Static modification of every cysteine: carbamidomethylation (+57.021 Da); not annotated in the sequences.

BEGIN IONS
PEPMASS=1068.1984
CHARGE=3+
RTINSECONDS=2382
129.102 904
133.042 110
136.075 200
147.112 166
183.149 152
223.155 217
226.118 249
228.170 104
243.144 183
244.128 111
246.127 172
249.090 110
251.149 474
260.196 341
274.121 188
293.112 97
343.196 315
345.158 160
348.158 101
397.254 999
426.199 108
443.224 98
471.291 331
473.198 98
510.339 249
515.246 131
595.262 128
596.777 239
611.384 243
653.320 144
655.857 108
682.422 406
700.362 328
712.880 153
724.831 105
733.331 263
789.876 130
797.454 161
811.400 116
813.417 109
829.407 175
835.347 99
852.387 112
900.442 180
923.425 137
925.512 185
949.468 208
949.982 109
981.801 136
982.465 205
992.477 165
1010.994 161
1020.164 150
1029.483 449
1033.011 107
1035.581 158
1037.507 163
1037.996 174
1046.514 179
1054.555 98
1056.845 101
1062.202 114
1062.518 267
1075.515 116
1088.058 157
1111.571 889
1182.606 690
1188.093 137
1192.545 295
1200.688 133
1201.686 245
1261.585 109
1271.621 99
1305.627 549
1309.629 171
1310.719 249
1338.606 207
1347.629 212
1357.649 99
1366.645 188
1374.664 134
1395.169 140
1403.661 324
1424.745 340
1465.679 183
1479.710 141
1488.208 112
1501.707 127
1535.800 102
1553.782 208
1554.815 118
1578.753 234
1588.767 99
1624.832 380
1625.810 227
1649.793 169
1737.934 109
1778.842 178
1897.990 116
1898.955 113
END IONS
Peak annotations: y_1 = 147.112; y_2 = 260.196; y_3 = 397.254; y_4 = 510.339; y_5 = 611.384; y_6 = 682.422; y_7 = 797.454; y_8 = 925.512; y_9 = 1054.555; y_10 = 1111.571; y_11 = 1182.606; y_12 = 1310.719; y_12^2 = 655.857; y_13 = 1424.745; y_13^2 = 712.880; y_14 = 1553.782; y_15 = 1624.832; y_16 = 1737.934; y_17^2 = 949.468; y_23^2 = 1309.629; y_24^2 = 1366.645; y_26^2 = 1488.208; y_26^3 = 992.477; b_2 = 228.170; b_3 = 343.196; b_4 = 471.291; b_6 = 700.362; b_7 = 829.407; b_8 = 900.442; b_9 = 1029.483; b_9^2 = 515.246; b_10 = 1192.545; b_10^2 = 596.777; b_11 = 1305.627; b_11^2 = 653.320; b_12 = 1465.679; b_12^2 = 733.331; b_13 = 1578.753; b_13^2 = 789.876; b_14 = 1649.793; b_15 = 1778.842; b_17^2 = 1010.994; b_18^2 = 1046.514; b_25^2 = 1403.661; y_1-H2O = 129.102; y_9-NH3 = 1037.507; y_14-H2O = 1535.800; y_24-H2O^2 = 1357.649; y_26-NH3^2 = 1479.710; b_7-H2O = 811.400; b_12-NH3^2 = 724.831; b_18-NH3^2 = 1037.996; b_24-NH3^2 = 1338.606; b_25-NH3^2 = 1395.169; parent-H2O^3 = 1062.202; parent-NH3^3 = 1062.518; internal IH-CO = 223.155; internal KN = 243.144; internal DK = 244.128; internal IC-CO = 246.127; internal IH = 251.149; internal IC = 274.121; internal EY = 293.112; internal CIA = 345.158; internal AENK = 443.224; internal DKND = 473.198; C(cam) immonium = 133.042; Y immonium = 136.075
Putative peptide: KVDKNDEAEYICIAENKAGEQDATIHLK
ID confidence: high
PTMs: only the fixed ones
Molecular formula: C136H220N38O49S
Precursor error: +3.8 ppm
Explained intensity: 79%
Bond coverage: 26 of 27
From protein: Neural cell adhesion molecule 1 (NCAM1, P13591)
Location: 276-303
Species: Homo sapiens
Precursor neutral mass: 3201.573 Da
Residues the ladder does not order: K1-V2

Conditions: Sample source (organism): Homo sapiens. Sample details: clinical group: histologically normal; time: fetal; material: heart; extract: basic reversed-phase peptide fractionation; method: basic reversed-phase fractionation, LTQ Orbitrap Elite; fraction: 13. Proteins were subjected to digestion with trypsin. Ion dissociation was performed by HCD.